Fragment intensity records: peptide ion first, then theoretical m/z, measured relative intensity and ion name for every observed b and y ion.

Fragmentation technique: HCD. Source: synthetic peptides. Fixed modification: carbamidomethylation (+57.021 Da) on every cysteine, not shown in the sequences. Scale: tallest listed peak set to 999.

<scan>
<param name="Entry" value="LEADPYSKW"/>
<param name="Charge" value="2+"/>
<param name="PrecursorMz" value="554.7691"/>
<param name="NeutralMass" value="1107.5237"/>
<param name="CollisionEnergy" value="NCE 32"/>
<mass_to_charge>205.10 243.13 314.17 333.19 340.67 420.22 429.20 583.29 680.34 689.31 776.35 795.37 866.40 904.44 995.45</mass_to_charge>
<rel>155 864 93 218 146 227 101 74 999 15 24 127 449 32 212</rel>
<ann>"y1" "b2" "b3" "y2" "y5(2+)" "y3" "b4" "y4" "y5" "b6" "b7" "y6" "y7" "b8" "y8"</ann>
</scan>

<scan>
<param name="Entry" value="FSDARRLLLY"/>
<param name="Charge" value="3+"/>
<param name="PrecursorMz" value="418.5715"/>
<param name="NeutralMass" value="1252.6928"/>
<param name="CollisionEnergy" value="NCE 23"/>
<mass_to_charge>182.08 235.11 295.17 350.13 367.19 408.25 423.73 452.79 480.27 510.30 536.82 553.82 959.54</mass_to_charge>
<rel>113 23 12 15 2 2 6 180 101 207 419 999 2</rel>
<ann>"y1" "b2" "y2" "b3" "b6(2+)" "y3" "b7(2+)" "y7(2+)" "b8(2+)" "y8(2+)" "b9(2+)" "y9(2+)" "b8"</ann>
</scan>

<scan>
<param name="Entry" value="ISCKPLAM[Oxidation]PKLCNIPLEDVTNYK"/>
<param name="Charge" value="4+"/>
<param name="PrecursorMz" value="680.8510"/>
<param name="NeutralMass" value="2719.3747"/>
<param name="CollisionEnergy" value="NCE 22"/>
<mass_to_charge>147.11 201.12 459.23 489.25 510.59 525.27 539.77 548.29 580.64 586.30 596.32 618.33 624.34 628.35 653.34 661.35 674.67 708.36 739.36 765.39 766.39 770.42 804.41 821.93 868.40 869.77 870.45 981.49 1078.54</mass_to_charge>
<rel>25 62 31 30 204 89 999 237 137 31 30 20 90 28 29 41 239 66 184 936 253 36 103 819 198 68 61 90 625</rel>
<ann>"y1" "b2" "b8(2+)" "b4" "b13(3+)" "y4" "y9(2+)" "b14(3+)" "b15(3+)" "b5" "y10(2+)" "b16(3+)" "y5" "b11(2+)" "y11(2+)" "b17(3+)" "y17(3+)" "b12(2+)" "y6" "b13(2+)" "b20(3+)" "b7" "b21(3+)" "b14(2+)" "y7" "y22(3+)" "b15(2+)" "y8" "y9"</ann>
</scan>

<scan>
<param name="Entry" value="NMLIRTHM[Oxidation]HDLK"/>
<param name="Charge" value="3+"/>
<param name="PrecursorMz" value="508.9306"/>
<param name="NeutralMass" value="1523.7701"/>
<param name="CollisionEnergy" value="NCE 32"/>
<mass_to_charge>147.11 246.09 260.20 359.17 375.22 449.22 512.28 527.27 575.78 583.81 633.30 640.35 659.32 689.84 705.87 796.38 866.47</mass_to_charge>
<rel>585 241 875 125 77 45 108 122 63 445 377 999 95 46 161 42 59</rel>
<ann>"y1" "b2" "y2" "b3" "y3" "y7(2+)" "y4" "y8(2+)" "b9(2+)" "y9(2+)" "b10(2+)" "y10(2+)" "y5" "b11(2+)" "y11(2+)" "y6" "b7"</ann>
</scan>

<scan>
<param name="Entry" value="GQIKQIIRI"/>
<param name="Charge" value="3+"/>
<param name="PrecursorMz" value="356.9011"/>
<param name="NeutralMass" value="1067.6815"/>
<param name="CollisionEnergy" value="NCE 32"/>
<mass_to_charge>132.10 186.09 288.20 299.17 385.77 401.29 427.27 442.31 514.37 555.32 642.43 668.41 770.52</mass_to_charge>
<rel>22 322 679 43 141 999 20 16 560 103 775 14 124</rel>
<ann>"y1" "b2" "y2" "b3" "y6(2+)" "y3" "b4" "y7(2+)" "y4" "b5" "y5" "b6" "y6"</ann>
</scan>

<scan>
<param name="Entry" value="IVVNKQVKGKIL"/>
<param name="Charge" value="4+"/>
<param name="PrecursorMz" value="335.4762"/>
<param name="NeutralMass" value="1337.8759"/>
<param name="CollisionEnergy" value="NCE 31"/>
<mass_to_charge>132.10 213.16 245.19 373.28 376.25 426.27 430.30 457.31 514.33 558.40 563.87 657.47 785.52 913.62</mass_to_charge>
<rel>999 311 825 205 139 448 505 546 978 923 449 665 418 164</rel>
<ann>"y1" "b2" "y2" "y3" "y10(3+)" "b4" "y4" "y8(2+)" "y9(2+)" "y5" "y10(2+)" "y6" "y7" "y8"</ann>
</scan>

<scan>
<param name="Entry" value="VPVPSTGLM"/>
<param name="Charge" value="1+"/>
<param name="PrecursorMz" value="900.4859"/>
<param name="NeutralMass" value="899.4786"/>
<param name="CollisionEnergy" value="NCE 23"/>
<mass_to_charge>197.13 296.20 393.25 421.21 480.28 581.33 605.30 638.35 704.36 751.43 801.42</mass_to_charge>
<rel>16 16 16 15 36 60 999 45 67 215 77</rel>
<ann>"b2" "b3" "b4" "y4" "b5" "b6" "y6" "b7" "y7" "b8" "y8"</ann>
</scan>

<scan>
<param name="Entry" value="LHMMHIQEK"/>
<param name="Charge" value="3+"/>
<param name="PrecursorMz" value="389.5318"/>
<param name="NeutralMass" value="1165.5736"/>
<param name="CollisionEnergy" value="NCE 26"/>
<mass_to_charge>147.11 251.15 259.15 276.16 325.65 327.68 382.19 393.20 404.21 446.22 458.72 513.23 517.30 527.25 650.29 654.36 785.40</mass_to_charge>
<rel>820 719 114 288 87 399 141 96 267 155 716 105 576 999 287 475 298</rel>
<ann>"y1" "b2" "y4(2+)" "y2" "b5(2+)" "y5(2+)" "b3" "y6(2+)" "y3" "b7(2+)" "y7(2+)" "b4" "y4" "y8(2+)" "b5" "y5" "y6"</ann>
</scan>

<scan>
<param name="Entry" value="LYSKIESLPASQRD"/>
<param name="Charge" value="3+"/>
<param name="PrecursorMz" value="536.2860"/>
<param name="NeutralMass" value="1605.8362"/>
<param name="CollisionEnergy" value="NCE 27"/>
<mass_to_charge>134.04 253.12 277.15 290.15 337.17 364.19 367.71 393.71 411.22 418.20 467.77 492.28 505.24 516.29 576.27 605.37 622.34 665.85 673.33 734.41 747.38 786.41 821.44 873.44 934.52 1002.49 1115.57</mass_to_charge>
<rel>4 4 48 6 999 7 3 13 24 20 12 13 182 5 198 18 10 90 612 17 44 11 149 14 102 11 9</rel>
<ann>"y1" "y4(2+)" "b2" "y2" "y6(2+)" "b3" "b6(2+)" "y7(2+)" "b7(2+)" "y3" "b8(2+)" "b4" "y4" "b9(2+)" "y5" "b5" "y11(2+)" "y12(2+)" "y6" "b6" "y13(2+)" "y7" "b7" "y8" "b8" "y9" "y10"</ann>
</scan>

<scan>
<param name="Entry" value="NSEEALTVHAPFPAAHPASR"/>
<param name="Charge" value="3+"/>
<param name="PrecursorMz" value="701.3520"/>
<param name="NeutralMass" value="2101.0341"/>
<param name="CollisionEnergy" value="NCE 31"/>
<mass_to_charge>175.12 202.08 262.15 331.12 403.72 430.24 491.24 525.78 561.30 567.30 629.83 638.34 729.88 786.43 806.43 821.94 886.47 950.99 981.46 994.50 1050.55 1121.59 1258.64</mass_to_charge>
<rel>446 430 139 174 470 643 108 115 184 287 619 122 337 404 543 249 446 378 172 213 999 225 199</rel>
<ann>"y1" "b2" "y2" "b3" "y8(2+)" "y4" "b9(2+)" "y10(2+)" "y11(2+)" "y5" "y12(2+)" "y6" "y14(2+)" "y15(2+)" "y8" "y16(2+)" "y17(2+)" "y18(2+)" "b9" "y19(2+)" "y10" "y11" "y12"</ann>
</scan>

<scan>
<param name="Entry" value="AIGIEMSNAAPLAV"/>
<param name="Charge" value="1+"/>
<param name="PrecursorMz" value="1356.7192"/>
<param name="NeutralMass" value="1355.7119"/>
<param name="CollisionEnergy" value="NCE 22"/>
<mass_to_charge>399.26 470.30 702.35 816.39 887.43 958.47 1055.52 1168.60 1239.64</mass_to_charge>
<rel>43 17 32 83 272 999 22 163 227</rel>
<ann>"y4" "y5" "b7" "b8" "b9" "b10" "b11" "b12" "b13"</ann>
</scan>

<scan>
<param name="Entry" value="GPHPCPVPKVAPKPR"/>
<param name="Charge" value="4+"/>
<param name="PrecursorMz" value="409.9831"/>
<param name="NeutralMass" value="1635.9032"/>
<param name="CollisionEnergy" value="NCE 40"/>
<mass_to_charge>136.59 155.08 175.12 249.16 272.17 275.12 284.68 292.14 298.20 323.64 334.22 373.18 389.19 398.26 400.27 446.79 496.32 497.32 535.28 544.85 549.22 568.36 570.80 624.87 646.28 667.42 745.35 795.52 892.57 1088.69</mass_to_charge>
<rel>22 43 217 105 550 77 59 472 54 85 39 7 100 172 87 303 14 773 10 14 999 725 9 10 19 958 62 188 123 7</rel>
<ann>"y2(2+)" "b2" "y1" "y4(2+)" "y2" "b5(2+)" "y5(2+)" "b3" "y8(3+)" "b6(2+)" "y6(2+)" "b7(2+)" "b4" "y7(2+)" "y3" "y8(2+)" "y9(2+)" "y4" "b10(2+)" "y10(2+)" "b5" "y5" "b11(2+)" "y11(2+)" "b6" "y6" "b7" "y7" "y8" "y10"</ann>
</scan>